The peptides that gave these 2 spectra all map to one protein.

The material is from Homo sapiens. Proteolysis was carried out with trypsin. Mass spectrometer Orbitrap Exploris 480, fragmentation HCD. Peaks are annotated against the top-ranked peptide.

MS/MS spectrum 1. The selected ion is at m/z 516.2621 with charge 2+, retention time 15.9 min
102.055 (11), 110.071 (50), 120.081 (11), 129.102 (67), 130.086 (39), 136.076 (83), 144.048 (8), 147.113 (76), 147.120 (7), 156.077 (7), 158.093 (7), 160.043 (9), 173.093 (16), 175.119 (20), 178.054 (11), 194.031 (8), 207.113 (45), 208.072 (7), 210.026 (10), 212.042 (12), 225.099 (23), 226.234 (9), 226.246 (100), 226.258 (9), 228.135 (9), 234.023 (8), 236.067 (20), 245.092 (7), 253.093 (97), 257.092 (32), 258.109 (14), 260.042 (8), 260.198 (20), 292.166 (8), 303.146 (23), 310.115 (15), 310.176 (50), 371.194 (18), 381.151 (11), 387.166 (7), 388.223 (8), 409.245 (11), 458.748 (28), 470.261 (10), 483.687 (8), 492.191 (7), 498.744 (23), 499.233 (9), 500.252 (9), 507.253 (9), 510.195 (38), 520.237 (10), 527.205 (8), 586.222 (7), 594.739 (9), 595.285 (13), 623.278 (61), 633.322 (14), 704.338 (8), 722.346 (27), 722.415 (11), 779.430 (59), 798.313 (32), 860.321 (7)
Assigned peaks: 102.055 (imm. E); 110.071 (imm. H); 129.102 (y_1-H2O); 130.086 (y_1-NH3); 136.076 (imm. Y); 147.113 (y_1); 225.099 (a_2); 253.093 (b_2); 258.109 (int GAE); 292.166 (y_2-H2O); 310.115 (b_3); 310.176 (y_2); 371.194 (int GAEI); 381.151 (b_4); 409.245 (y_3); 458.748 (y_8²⁺); 507.253 (precursor-H2O²⁺); 510.195 (b_5); 595.285 (a_6); 623.278 (b_6); 704.338 (b_7-H2O); 722.346 (b_7); 722.415 (y_6); 779.430 (y_7)
Candidate: DHGAEIVYK - 99%

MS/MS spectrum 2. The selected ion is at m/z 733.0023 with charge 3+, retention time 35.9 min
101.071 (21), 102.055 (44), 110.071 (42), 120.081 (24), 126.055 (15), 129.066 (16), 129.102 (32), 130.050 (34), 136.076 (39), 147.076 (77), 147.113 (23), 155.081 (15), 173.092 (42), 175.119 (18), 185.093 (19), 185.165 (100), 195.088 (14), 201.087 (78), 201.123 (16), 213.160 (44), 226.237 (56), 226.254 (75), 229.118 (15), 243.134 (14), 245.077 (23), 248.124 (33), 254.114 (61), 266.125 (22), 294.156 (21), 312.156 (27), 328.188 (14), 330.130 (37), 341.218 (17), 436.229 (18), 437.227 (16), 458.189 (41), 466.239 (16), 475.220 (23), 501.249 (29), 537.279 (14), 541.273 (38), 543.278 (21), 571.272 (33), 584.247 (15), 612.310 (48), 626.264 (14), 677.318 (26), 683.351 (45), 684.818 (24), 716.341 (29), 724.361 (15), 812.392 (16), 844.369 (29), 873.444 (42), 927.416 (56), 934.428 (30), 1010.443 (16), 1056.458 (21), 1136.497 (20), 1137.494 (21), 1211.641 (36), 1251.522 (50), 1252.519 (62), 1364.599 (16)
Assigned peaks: 101.071 (imm. Q); 102.055 (imm. E); 110.071 (imm. H); 129.066 (y_1-H2O); 130.050 (y_1-NH3); 147.076 (y_1); 173.092 (a_2); 201.087 (b_2); 248.124 (y_2); 266.125 (int AGH); 294.156 (int GHV); 330.130 (b_3); 458.189 (b_5); 466.239 (y_4-H2O); 541.273 (y_5); 543.278 (a_6); 571.272 (b_6); 612.310 (y_6); 677.318 (y_13²⁺); 683.351 (y_7); 812.392 (y_8); 844.369 (b_9); 927.416 (y_9); 1010.443 (b_11-H2O); 1056.458 (y_10)
Candidate: AEEAGIGDTPSLEDEAAGHVTQ - 99%

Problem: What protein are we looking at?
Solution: Microtubule-associated protein tau (MAPT, P10636).

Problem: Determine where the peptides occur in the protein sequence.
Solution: AEEAGIGDTPSLEDEAAGHVTQ (103-124), DHGAEIVYK (704-712).

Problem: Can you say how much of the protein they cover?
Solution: Covered: 31 of 758 residues = 4%.